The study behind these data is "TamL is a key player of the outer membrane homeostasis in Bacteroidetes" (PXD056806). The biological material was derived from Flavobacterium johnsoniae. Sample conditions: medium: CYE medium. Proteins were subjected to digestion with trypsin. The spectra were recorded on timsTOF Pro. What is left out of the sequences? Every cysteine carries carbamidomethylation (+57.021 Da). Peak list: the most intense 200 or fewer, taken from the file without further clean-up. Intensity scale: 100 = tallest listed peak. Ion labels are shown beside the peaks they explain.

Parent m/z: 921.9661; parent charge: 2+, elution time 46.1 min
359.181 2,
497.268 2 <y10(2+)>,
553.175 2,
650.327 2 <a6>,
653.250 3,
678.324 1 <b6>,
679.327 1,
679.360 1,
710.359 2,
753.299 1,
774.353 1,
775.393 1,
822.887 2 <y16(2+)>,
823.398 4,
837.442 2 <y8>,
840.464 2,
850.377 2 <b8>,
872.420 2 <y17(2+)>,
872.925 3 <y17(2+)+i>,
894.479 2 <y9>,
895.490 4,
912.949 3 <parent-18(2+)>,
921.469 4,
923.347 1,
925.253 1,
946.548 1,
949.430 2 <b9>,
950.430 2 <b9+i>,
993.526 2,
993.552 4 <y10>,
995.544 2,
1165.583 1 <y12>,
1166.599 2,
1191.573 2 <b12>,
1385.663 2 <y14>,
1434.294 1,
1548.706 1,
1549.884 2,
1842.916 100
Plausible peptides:
1. VVVCGYGDVGKGTAASFR: 90%
Calculated monoisotopic mass: 1841.9094 Da
Precursor error: +4.5 ppm
Backbone bonds with an ion: 8 of 17
Protein: Adenosylhomocysteinase (ahcY, A5FJK3)